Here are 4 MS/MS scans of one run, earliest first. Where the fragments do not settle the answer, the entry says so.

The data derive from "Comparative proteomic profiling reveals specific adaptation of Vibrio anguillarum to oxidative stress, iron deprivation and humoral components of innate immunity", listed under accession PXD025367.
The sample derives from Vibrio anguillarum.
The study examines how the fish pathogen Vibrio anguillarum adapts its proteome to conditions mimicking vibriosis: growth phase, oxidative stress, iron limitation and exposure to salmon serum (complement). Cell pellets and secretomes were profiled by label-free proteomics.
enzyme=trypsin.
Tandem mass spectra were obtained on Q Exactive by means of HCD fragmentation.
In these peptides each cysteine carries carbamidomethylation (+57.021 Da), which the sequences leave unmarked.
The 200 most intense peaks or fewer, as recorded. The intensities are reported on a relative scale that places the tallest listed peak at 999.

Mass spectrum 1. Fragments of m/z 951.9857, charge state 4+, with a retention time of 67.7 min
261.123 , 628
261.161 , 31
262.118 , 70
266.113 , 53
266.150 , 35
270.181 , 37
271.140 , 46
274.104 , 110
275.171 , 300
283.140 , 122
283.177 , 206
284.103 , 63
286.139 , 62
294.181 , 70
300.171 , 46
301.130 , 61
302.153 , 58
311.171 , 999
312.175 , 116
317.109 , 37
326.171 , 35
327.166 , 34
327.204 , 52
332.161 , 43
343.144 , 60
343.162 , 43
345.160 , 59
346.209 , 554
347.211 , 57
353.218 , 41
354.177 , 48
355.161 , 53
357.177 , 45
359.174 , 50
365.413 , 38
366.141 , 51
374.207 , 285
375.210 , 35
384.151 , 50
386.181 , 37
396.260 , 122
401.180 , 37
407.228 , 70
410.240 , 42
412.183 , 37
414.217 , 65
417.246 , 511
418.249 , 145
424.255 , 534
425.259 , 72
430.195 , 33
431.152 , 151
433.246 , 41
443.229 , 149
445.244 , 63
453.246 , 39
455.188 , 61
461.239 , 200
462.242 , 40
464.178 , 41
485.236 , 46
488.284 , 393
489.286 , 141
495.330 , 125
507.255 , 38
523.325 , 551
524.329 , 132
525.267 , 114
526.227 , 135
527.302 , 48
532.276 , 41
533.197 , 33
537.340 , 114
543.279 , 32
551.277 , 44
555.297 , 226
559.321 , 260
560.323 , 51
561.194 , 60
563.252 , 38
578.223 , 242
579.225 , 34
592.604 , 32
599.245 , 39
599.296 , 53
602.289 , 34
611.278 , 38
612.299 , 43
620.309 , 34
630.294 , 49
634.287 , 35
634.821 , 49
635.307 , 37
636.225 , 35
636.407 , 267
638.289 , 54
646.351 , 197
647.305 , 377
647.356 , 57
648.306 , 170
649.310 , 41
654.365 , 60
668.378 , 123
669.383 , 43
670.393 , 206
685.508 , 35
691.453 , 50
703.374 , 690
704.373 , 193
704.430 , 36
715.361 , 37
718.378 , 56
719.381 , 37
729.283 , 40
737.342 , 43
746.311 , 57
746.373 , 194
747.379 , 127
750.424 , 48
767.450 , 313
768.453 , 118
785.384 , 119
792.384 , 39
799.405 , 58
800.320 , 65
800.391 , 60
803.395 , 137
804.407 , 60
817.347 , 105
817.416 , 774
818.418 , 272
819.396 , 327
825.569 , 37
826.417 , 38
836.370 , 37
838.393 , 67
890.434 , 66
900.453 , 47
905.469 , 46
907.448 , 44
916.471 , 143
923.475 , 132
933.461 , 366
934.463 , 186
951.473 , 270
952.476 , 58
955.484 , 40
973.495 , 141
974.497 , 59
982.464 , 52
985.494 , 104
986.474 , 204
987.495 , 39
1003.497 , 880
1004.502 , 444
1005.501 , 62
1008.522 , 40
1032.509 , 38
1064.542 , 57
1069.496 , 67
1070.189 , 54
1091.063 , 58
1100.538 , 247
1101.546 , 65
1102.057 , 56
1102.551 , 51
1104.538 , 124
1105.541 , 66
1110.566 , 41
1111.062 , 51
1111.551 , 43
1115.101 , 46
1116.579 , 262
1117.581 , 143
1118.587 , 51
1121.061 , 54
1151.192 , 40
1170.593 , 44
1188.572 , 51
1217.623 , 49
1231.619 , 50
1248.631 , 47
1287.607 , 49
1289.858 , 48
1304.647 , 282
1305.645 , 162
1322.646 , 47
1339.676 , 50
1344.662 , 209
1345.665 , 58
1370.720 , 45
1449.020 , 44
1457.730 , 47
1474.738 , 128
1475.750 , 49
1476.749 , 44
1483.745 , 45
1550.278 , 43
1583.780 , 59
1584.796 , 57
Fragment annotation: 275.171 [y2+ +QK] | 346.209 [y3+ +A] | 417.246 [y4+ +A] | 488.284 [y5+ +A] | 559.321 [y6+ +A] | 646.351 [y7+ +S] | 703.374 [y8+ +G] | 817.416 [y9+ +N] | 1003.497 [y10+ +W] | 1116.579 [y11+ +L] | 1304.647 [y13+ +GM] | 1474.738 [y15+ +GL] | 1110.566 [y22++] | 555.297 [b5+] | 668.378 [b6+ +L] | 767.450 [b7+ +V] | 1344.662 [b12+] | 1583.780 [b15+ +PAA] | 799.405 [y9-H2O+] | 800.391 [y9-NH3+] | 985.494 [y10-H2O+] | 986.474 [y10-NH3+] | 1287.607 [y13-NH3+] | 1457.730 [y15-NH3+] | 750.424 [b7-NH3+] | 527.302 [a5+] | 951.473 [p++++] | 270.181 [VGL internal] | 271.140 [AAQ internal] | 274.104 [SGE internal] | 283.140 [NPA internal] | 286.139 [GEV internal] | 302.153 [LGM internal] | 311.171 [PNV internal] | 317.109 [NSD internal] | 327.204 [NVL internal] | 332.161 [APY internal] | 343.144 [MPN internal] | 343.162 [GEVG internal] | 354.177 [NPAA internal] | 359.174 [GLGM internal] | 374.207 [PYL internal] | 414.217 [LWN internal] | 424.255 [PNVL internal] | 431.152 [NSDN internal] | 445.244 [APYL internal] | 461.239 [PYLS internal] | 464.178 [FNSD internal] | 523.325 [PNVLV internal] | 647.305 [PYLSGE internal] | 670.393 [PNVLVF internal] | 312.175 [PNV internal M+1] | 347.211 [y3+ M+1] | 375.210 [PYL internal M+1] | 418.249 [y4+ M+1] | 425.259 [PNVL internal M+1] | 462.242 [PYLS internal M+1] | 489.286 [y5+ M+1] | 524.329 [PNVLV internal M+1] | 560.323 [y6+ M+1] | 647.356 [y7+ M+1] | 648.306 [PYLSGE internal M+1] | 649.310 [PYLSGE internal M+2] | 669.383 [b6+ M+1] | 704.373 [y8+ M+1] | 768.453 [b7+ M+1] | 818.418 [y9+ M+1] | 1004.502 [y10+ M+1] | 1005.501 [y10+ M+2] | 1111.062 [y22++ M+1] | 1117.581 [y11+ M+1] | 1118.587 [y11+ M+2] | 1305.645 [y13+ M+1] | 1345.665 [b12+ M+1] | 1475.750 [y15+ M+1] | 1476.749 [y15+ M+2] | 1584.796 [b15+ M+1]
Peptide call: LMPNVLVFNSDNPAAPYLSGEVGLGMLWNGSAAAAQK with an M+2 precursor
Match probability: 90%

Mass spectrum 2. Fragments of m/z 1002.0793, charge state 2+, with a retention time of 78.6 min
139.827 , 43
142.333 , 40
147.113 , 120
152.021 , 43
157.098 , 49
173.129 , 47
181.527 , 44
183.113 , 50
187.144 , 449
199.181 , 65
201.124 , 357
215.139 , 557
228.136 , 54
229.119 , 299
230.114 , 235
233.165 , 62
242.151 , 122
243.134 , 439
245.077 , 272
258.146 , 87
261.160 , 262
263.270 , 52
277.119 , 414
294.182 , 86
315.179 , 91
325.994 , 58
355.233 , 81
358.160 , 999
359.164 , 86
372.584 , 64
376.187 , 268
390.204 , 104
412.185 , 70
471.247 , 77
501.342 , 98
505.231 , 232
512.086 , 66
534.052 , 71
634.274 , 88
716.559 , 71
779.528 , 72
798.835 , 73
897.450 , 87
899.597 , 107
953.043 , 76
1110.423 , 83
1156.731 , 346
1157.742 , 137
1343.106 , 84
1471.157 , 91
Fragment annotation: 147.113 [y1+ +K] | 501.342 [y4+ +QLL] | 899.597 [y8+] | 1156.731 [y11+ +GTV] | 243.134 [b2+ +IE] | 358.160 [b3+ +D] | 471.247 [b4+ +L] | 215.139 [a2+] | 258.146 [VGT internal] | 355.233 [ILQ internal] | 376.187 [DLF internal] | 390.204 [LFE internal] | 505.231 [EDLF internal] | 359.164 [b3+ M+1] | 1157.742 [y11+ M+1]
Peptide call: IEDLFEVGTVATILQLLK with an M+1 precursor
Match probability: 80%
Other possibilities: none of these [20%]

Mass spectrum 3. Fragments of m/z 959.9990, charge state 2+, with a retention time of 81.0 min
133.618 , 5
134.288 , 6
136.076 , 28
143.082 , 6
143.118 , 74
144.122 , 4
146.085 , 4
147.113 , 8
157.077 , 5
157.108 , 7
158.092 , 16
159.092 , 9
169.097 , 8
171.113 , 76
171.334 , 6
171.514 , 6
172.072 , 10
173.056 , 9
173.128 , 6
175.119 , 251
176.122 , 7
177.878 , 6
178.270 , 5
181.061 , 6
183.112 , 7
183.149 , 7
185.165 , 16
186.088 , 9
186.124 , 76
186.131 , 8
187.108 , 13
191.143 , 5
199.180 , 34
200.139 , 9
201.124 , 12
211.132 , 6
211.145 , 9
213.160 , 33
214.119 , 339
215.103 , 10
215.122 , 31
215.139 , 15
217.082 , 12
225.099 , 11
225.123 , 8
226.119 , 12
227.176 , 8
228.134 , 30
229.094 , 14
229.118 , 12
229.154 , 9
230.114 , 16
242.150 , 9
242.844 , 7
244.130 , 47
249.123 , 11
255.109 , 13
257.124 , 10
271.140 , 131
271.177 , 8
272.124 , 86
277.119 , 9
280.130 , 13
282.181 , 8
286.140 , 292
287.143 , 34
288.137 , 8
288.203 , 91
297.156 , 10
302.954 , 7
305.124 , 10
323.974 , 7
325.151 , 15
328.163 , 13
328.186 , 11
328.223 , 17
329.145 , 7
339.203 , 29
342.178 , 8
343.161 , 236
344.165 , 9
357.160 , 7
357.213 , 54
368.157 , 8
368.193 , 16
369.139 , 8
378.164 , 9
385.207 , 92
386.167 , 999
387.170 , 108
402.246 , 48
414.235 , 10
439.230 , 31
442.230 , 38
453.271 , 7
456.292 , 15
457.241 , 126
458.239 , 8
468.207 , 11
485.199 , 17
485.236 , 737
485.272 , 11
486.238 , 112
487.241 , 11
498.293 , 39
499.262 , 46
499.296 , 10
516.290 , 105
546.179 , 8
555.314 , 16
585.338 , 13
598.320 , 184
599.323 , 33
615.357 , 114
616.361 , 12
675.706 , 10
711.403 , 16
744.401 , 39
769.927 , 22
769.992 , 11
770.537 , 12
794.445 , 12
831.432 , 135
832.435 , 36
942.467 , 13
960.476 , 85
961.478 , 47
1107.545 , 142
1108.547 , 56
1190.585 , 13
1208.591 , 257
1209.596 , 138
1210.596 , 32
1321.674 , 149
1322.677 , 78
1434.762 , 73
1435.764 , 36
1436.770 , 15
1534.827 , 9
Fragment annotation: 175.119 [y1+ +R] | 288.203 [y2+ +I] | 402.246 [y3+ +N] | 516.290 [y4+ +N] | 615.357 [y5+ +V] | 744.401 [y6+ +E] | 831.432 [y7+ +S] | 1107.545 [y9+ +FE] | 1208.591 [y10+ +T] | 1321.674 [y11+ +I] | 1434.762 [y12+ +L] | 214.119 [b2+ +[Carbamyl]-GI] | 271.140 [b3+ +G] | 386.167 [b4+ +D] | 485.236 [b5+ +V] | 598.320 [b6+ +L] | 711.403 [b7+ +I] | 157.108 [y1-H2O+] | 158.092 [y1-NH3+] | 271.177 [y2-NH3+] | 499.262 [y4-NH3+] | 942.467 [y8-H2O+] | 1190.585 [y10-H2O+] | 368.157 [b4-H2O+] | 794.445 [b8-H2O+] | 186.124 [a2+] | 457.241 [a5+] | 143.118 [IG-CO internal] | 171.113 [IG internal] | 173.056 [GD internal] | 185.165 [VL-CO internal] | 187.108 [DV-CO internal] | 199.180 [LI-CO internal] | 200.139 [NI-CO internal] | 201.124 [EV-CO internal] | 213.160 [VL internal] | 215.103 [DV internal] | 215.139 [IT internal] | 217.082 [ES internal] | 227.176 [LI internal] | 228.134 [NI internal] | 229.094 [NN internal] | 229.118 [EV internal] | 249.123 [TF internal] | 272.124 [GDV internal] | 277.119 [FE internal] | 286.140 [IGD internal] | 325.151 [EVN-H2O internal] | 328.163 [VNN internal] | 328.186 [DVL internal] | 328.223 [LIT internal] | 342.178 [NNI internal] | 343.161 [EVN internal] | 378.164 [TFE internal] | 385.207 [IGDV internal] | 144.122 [IG-CO internal M+1] | 176.122 [y1+ M+1] | 215.122 [b2+ M+1] | 287.143 [IGD internal M+1] | 344.165 [EVN internal M+1] | 387.170 [b4+ M+1] | 486.238 [b5+ M+1] | 487.241 [b5+ M+2] | 599.323 [b6+ M+1] | 616.361 [y5+ M+1] | 832.435 [y7+ M+1] | 1108.547 [y9+ M+1] | 1209.596 [y10+ M+1] | 1210.596 [y10+ M+2] | 1322.677 [y11+ M+1] | 1435.764 [y12+ M+1] | 1436.770 [y12+ M+2]
Peptide call: [Carbamyl]-GIGDVLITFESEVNNIR
Match probability: 85%
Other possibilities: none of these [15%]

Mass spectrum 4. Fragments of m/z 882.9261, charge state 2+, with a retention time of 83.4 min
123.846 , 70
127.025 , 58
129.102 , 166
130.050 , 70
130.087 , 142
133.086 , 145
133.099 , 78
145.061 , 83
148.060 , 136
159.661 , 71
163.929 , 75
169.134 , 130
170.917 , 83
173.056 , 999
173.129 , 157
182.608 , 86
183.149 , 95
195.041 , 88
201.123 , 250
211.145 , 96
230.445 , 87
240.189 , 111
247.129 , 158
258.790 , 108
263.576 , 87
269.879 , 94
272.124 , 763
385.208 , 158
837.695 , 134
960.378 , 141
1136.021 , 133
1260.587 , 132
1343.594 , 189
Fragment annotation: 148.060 [y1+ +E] | 247.129 [y2+ +V] | 173.056 [b1+ +[Carbamyl]-E] | 272.124 [b2+ +V] | 385.208 [b3+ +L] | 130.050 [y1-H2O+] | 145.061 [a1+]
Peptide call: [Carbamyl]-EVLIM[Oxidation]SENDIMAIVE
Match probability: 25%
Other possibilities: [Carbamyl]-EVLIMSENDIM[Oxidation]AIVE [15%]; none of these [60%]